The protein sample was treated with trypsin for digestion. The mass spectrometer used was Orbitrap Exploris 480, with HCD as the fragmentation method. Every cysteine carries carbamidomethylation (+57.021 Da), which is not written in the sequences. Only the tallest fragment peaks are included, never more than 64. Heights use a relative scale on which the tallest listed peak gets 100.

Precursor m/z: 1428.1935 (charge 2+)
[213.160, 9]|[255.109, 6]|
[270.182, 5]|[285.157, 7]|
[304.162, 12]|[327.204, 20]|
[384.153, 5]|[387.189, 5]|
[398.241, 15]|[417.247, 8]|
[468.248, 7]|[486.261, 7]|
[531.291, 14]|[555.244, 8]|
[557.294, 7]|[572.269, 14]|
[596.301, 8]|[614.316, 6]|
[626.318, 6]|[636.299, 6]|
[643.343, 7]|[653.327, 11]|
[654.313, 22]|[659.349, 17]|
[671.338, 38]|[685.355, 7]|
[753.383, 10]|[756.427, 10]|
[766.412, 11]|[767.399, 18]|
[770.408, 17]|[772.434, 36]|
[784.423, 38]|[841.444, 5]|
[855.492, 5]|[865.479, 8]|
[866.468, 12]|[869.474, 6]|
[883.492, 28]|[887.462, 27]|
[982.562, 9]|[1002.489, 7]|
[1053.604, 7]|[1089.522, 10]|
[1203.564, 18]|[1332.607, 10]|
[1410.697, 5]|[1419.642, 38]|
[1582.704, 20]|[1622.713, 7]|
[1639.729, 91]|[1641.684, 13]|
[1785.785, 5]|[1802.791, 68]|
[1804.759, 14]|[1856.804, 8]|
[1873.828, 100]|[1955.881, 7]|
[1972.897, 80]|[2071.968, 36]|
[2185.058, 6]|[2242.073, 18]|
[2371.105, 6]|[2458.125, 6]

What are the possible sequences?
IVNASEGLVVAYGYSENSDDIQNLER - firm, 99%

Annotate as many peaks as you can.
b2 at 213.16, GLV internal at 270.18, VNA internal at 285.16, y2 at 304.16, b3 at 327.20, SEGL internal at 387.19, b4 at 398.24, y3 at 417.25, b5-NH3 at 468.25, y4 at 531.29, b6-H2O at 596.30, b6 at 614.32, a7 at 643.34, b7-H2O at 653.33, b7-NH3 at 654.31, y5 at 659.35, b7 at 671.34, a8 at 756.43, b8-H2O at 766.41, b8-NH3 at 767.40, y6 at 772.43, b8 at 784.42, a9 at 855.49, b9-H2O at 865.48, b9-NH3 at 866.47, b9 at 883.49, y7 at 887.46, b10 at 982.56, y8 at 1002.49, b11 at 1053.60, y9 at 1089.52, y10 at 1203.56, y11 at 1332.61, y12 at 1419.64, y13 at 1582.70, y14-NH3 at 1622.71, y14 at 1639.73, y15 at 1802.79, y16-NH3 at 1856.80, y16 at 1873.83, y17-NH3 at 1955.88, y17 at 1972.90, y18 at 2071.97, y19 at 2185.06, y20 at 2242.07, y21 at 2371.11

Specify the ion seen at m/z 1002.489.
The peak at m/z 1002.489 is the ion y8, which here means the last 8 residues (DDIQNLER), charge 1+.